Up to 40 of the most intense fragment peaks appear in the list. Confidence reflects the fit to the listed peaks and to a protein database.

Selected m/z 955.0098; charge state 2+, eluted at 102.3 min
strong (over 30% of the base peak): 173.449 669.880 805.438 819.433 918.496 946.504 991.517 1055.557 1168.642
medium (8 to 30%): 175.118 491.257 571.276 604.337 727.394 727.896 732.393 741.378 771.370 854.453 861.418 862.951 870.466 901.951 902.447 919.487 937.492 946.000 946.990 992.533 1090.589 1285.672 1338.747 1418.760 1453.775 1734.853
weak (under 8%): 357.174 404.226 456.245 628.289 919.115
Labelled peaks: 175.118 -> y1 | 404.226 -> y3 | 491.257 -> y4 | 604.337 -> y5 | 732.393 -> y6 | 819.433 -> y7 | 918.496 -> y8 | 1055.557 -> y9 | 1168.642 -> y10 | 1338.747 -> y12 | 669.880 -> y12(2+) | 1453.775 -> y13 | 727.394 -> y13(2+) | 805.438 -> y15(2+) | 862.951 -> y16(2+) | 357.174 -> b4 | 456.245 -> b5 | 571.276 -> b6 | 628.289 -> b7 | 741.378 -> b8 | 854.453 -> b9 | 991.517 -> b10 | 1090.589 -> b11 | 1418.760 -> b14 | 946.000 -> precursor-H2O(2+) | 946.504 -> precursor-NH3(2+) | 727.896 -> y13(2+) 13C
Best candidate: LADGVDGLLHVSQISTQR (prob. 0.99)
Elemental formula: C81H137N25O28
Precursor error: -0.8 ppm
Bond coverage: 15 of 17
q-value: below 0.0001
Organism: [Clostridium] asparagiforme
Precursor neutral mass: 1908.005 Da

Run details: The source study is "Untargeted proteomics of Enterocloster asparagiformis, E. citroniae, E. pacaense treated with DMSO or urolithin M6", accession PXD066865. The protease here was trypsin. The measurements were made on Orbitrap Fusion.